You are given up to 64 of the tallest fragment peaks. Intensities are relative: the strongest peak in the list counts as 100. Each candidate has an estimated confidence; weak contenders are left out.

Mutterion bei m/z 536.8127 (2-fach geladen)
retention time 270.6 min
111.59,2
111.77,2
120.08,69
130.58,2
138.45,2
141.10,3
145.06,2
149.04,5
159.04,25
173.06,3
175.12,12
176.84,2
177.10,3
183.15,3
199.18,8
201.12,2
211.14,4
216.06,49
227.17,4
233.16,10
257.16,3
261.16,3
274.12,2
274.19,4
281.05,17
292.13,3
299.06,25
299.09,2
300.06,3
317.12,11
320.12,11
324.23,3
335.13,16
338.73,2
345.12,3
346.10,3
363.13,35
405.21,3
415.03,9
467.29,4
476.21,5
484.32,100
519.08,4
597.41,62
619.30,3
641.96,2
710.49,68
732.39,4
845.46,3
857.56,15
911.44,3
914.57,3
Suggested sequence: (carb)-N(deam)GFLLPLVR (confidence 0.99)
Chemical formula: C50H81N13O13
Precursor error: +2.9 ppm
Backbone bonds with an ion: 7 of 8
Protein: Eosinophil peroxidase (EPX, P11678)
Species: Homo sapiens
Measured neutral mass: 1071.611 Da
Residues whose order the peaks leave open: P6-L7
Peak assignments: imm F (120.08), b1 (159.04), y1 (175.12), LP-CO internal (183.15), LL-CO internal (199.18), LP internal (211.14), b2 (216.06), LL internal (227.17), FL-CO internal (233.16), y2-NH3 (257.16), FL internal (261.16), y2 (274.19), a3 (335.13), b3-H2O (345.12), b3-NH3 (346.10), b3 (363.13), y4-NH3 (467.29), b4 (476.21), y4 (484.32), y5 (597.41), y6 (710.49), y7 (857.56), y8 (914.57)

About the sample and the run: The sample was taken from Homo sapiens. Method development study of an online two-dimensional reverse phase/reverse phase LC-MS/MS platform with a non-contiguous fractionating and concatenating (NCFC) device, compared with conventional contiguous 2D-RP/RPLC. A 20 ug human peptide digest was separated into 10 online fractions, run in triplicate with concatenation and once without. Conditions of this sample: fraction: 06. The digesting enzyme was trypsin. The experiment used HCD for fragmentation.